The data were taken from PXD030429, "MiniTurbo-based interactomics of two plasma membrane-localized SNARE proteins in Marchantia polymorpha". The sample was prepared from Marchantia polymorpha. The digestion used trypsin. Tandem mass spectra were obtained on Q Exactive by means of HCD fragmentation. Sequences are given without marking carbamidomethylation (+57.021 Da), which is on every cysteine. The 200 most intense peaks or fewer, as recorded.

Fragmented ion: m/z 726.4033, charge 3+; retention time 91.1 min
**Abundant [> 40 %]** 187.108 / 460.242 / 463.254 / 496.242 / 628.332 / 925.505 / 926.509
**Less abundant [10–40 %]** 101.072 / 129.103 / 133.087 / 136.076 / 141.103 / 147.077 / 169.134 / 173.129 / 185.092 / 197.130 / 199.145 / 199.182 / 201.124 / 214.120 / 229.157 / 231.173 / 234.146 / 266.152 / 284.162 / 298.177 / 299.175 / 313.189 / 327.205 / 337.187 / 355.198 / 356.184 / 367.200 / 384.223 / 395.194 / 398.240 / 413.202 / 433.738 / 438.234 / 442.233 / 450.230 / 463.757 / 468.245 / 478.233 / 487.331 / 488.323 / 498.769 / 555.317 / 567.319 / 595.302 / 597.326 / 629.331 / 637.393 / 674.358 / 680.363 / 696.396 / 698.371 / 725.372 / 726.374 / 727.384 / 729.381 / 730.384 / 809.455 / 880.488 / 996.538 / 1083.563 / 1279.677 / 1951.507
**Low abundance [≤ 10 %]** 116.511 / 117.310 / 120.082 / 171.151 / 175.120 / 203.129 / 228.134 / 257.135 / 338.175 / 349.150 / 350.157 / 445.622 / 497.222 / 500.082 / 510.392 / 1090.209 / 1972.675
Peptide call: ISPSAVIETPVSAPVTPAPESK
Confidence: probable
PTMs: none
Mass error: +11.6 ppm
Intensity explained: 44%
Bond coverage: 10 of 21
Observed mass: 2176.188 Da
Order not shown by the fragments: I1-S2, S4-V6, I7-V11, P14-V15, P17-A18, P19-E20, S21-K22
Ions assigned:
ion	m/z
y9	925.51
y6	628.33
y4	460.24
y9 isotope	926.51
y9++	463.25
y7	729.38
b2	201.12
int(PAPE)	395.19
b3	298.18
int(PAP)	266.15
y9++ isotope	463.76
int(PSAV)	355.20
b6	555.32
y4-H2O	442.23
y6 isotope	629.33
a2	173.13
y10	996.54
y1-H2O	129.10
int(PVS)	284.16
y7 isotope	730.38
y11	1083.56
y7-H2O++	356.18
b4-H2O	367.20
y2	234.15
int(PSAVIE)	597.33
b9-H2O	880.49
b5-H2O	438.23
y10++	498.77
y5-H2O++	257.14